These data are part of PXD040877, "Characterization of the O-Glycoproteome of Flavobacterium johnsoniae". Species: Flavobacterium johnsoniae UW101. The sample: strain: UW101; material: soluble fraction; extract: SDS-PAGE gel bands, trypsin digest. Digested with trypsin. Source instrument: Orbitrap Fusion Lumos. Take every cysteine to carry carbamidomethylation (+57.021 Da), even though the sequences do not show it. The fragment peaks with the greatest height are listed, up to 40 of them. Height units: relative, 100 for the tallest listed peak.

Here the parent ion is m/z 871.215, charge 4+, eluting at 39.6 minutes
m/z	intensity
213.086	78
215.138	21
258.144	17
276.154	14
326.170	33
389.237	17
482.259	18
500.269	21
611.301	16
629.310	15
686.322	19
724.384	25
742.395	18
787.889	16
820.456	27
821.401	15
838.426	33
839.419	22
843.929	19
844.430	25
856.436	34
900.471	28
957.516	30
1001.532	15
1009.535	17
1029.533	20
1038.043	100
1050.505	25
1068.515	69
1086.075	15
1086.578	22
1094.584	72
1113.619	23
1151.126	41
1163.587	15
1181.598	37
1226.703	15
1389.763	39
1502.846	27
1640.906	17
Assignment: ELKEEINPDIILGNTYHLYLRPQTEILEK (99%)
Modifications: none; Formula: C158H253N39O49; Monoisotopic mass: 3480.8504 Da; Bonds covered: 17 of 28; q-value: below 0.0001; Source protein: Queuine tRNA-ribosyltransferase (tgt, A5FNZ0); Protein's organism: Flavobacterium johnsoniae; Order not fixed by the main ion series: E1-E4, P8-D9, N14-Y16, P22-I26, E28-K29
Fragment annotation:
  276.154 y2
  389.237 y3
  957.516 y8
  1113.619 y9
  1226.703 y10
  1389.763 y11
  1502.846 y12
  820.456 y13^2
  1009.535 y16^2
  1038.043 y17^2
  1094.584 y18^2
  1151.126 y19^2
  500.269 b4
  629.310 b5
  742.395 b6
  856.436 b7
  1068.515 b9
  1181.598 b10
  258.144 y2-H2O
  1029.533 y17-NH3^2
  1086.075 y18-NH3^2
  482.259 b4-H2O
  611.301 b5-H2O
  724.384 b6-H2O
  838.426 b7-H2O
  1050.505 b9-H2O
  1163.587 b10-H2O
  215.138 a2
  213.086 internal PD
  326.170 internal PDI
  1086.578 y18-NH3^2 13C